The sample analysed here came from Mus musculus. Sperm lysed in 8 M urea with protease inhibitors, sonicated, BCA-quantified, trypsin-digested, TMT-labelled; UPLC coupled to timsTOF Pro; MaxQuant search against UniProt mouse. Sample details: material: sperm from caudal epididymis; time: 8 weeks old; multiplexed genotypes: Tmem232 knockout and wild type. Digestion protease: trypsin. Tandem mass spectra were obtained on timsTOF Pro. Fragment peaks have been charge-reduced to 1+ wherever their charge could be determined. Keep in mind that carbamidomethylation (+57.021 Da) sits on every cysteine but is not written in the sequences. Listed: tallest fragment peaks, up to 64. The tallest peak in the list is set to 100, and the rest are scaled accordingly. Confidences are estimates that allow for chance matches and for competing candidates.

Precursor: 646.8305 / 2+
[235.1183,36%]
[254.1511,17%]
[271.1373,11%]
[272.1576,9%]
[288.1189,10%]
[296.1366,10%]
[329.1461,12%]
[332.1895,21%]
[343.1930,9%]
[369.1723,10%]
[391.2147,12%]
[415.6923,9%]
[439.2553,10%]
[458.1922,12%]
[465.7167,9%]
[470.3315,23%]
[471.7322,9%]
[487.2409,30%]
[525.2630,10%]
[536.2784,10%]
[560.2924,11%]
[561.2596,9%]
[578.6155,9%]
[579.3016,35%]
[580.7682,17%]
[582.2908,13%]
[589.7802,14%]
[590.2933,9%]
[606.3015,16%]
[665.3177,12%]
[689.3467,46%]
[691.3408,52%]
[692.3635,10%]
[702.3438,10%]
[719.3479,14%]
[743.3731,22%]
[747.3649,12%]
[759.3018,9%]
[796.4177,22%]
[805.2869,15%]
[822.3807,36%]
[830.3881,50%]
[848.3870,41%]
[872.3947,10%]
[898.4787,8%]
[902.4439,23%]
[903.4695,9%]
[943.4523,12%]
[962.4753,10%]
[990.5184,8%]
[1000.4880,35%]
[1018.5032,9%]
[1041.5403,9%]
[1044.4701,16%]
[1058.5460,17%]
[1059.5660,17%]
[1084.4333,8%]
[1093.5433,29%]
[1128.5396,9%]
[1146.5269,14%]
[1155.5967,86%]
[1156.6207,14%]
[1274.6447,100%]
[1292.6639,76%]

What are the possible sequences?
1. HPGVNVDELGQK, 99%

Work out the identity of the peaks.
332.19,y3
689.35,y6
902.44,y8
1058.55,y10
1155.60,y11
235.12,b2
391.21,b4
719.35,b7
848.39,b8
1018.50,b10
487.24,b5-H2O
830.39,b8-H2O
415.69,b8-H2O 2+
943.45,b9-H2O
1000.49,b10-H2O
1128.54,b11-H2O
1292.66,parent
254.15,int(PGV)
271.14,int(GVN)
329.15,int(NVD)
582.29,int(PGVNVD)

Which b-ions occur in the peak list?
b2, b4, b7, b8 and b10.

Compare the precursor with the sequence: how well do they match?
theoretical_mz=646.8333; error=-4.3 ppm.

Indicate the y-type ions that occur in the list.
y3, y6, y8, y10 and y11.